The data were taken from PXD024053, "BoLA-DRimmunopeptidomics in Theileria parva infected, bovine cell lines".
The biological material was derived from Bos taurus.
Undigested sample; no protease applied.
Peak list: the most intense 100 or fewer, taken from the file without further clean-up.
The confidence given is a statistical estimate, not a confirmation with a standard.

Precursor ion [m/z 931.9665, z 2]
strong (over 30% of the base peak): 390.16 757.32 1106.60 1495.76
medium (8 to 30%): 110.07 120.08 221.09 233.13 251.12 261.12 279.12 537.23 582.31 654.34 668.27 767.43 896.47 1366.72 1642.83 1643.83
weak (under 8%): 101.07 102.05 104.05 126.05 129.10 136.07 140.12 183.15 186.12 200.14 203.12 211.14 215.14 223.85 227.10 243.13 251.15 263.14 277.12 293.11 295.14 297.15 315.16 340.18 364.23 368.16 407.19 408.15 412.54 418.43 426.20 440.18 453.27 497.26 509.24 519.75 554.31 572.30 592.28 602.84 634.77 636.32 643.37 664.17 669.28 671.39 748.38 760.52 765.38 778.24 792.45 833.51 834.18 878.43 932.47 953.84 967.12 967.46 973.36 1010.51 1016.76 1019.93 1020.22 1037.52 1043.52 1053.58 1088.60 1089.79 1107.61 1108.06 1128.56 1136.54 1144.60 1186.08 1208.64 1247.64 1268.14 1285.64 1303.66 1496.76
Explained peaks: y2 = 221.09, y3 = 368.16, y6 = 757.32, y8 = 967.46, b2 = 186.12, b3 = 315.16, b6 = 654.34, b7 = 767.43, b8 = 896.47, b9++ = 497.26, b10 = 1106.60, b12 = 1366.72, b13 = 1495.76, b13++ = 748.38, b14 = 1642.83, b3-H2O = 297.15, b10-H2O = 1088.60, b15-H2O++ = 878.43, int. PI-CO = 183.15, int. PI = 211.14, int. EL-CO = 215.14, int. EP = 227.10, int. PY-CO = 233.13, int. EL = 243.13, int. FM-CO = 251.12, int. PY = 261.12, int. EF = 277.12, int. FM = 279.12, int. YE = 293.11, int. PEL = 340.18, int. PYE = 390.16, int. YEF = 440.18, int. PELL = 453.27, int. PYEF = 537.23, int. PELLE = 582.31, int. PYEFM = 668.27, imm E = 102.05, imm M = 104.05, imm F = 120.08, imm Y = 136.07, int. PYEFM iso1 = 669.28, b10 iso1 = 1107.61, b13 iso1 = 1496.76, b14 iso1 = 1643.83
What it could be:
1. GKEPELLEPIPYEFMA - 0.99
Calculated monoisotopic mass: 1861.9172 Da | Precursor mass error: +0.7 ppm | Bonds covered: 10 of 15 | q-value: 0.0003 | Measured neutral mass: 1861.918 Da